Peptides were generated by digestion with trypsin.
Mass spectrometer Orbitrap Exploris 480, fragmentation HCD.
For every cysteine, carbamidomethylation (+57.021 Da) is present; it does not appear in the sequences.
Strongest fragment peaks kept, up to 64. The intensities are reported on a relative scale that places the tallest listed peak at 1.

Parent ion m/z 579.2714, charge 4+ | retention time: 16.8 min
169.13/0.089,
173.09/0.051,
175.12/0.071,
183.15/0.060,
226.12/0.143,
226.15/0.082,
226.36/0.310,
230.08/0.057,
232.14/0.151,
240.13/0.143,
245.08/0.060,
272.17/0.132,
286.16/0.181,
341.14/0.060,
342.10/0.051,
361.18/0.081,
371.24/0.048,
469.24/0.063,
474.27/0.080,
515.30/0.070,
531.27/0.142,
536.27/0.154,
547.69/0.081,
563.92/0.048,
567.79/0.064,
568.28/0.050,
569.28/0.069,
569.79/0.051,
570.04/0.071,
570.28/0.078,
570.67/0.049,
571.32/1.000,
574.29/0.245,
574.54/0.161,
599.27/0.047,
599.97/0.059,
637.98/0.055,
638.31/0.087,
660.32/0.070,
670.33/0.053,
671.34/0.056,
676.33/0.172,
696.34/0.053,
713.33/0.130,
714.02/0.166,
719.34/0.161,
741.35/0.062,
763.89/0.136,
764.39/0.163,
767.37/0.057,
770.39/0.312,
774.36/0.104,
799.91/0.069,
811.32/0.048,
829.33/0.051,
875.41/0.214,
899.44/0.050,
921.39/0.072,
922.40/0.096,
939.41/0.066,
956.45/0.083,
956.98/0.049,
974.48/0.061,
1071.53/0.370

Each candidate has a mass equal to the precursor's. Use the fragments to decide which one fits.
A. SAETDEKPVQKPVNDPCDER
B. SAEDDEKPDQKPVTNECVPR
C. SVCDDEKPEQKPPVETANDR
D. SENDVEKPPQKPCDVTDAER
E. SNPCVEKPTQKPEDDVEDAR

B fits best. Matched b and y fragment ions: 3 for A, 14 for B, 1 for C, 1 for D and 2 for E.

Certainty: 99%
Annotation: y1 (175.12), y2 (272.17), y3 (371.24), y4 (531.27), y5 (660.32), y6 (774.36), y7 (875.41), y8 (974.48), y9 (1071.53), y9²⁺ (536.27), y13²⁺ (770.39), y16³⁺ (637.98), y17³⁺ (676.33), y18³⁺ (719.34), internal-PDQ (341.14), internal-KPDQ (469.24), y16³⁺ 13C (638.31)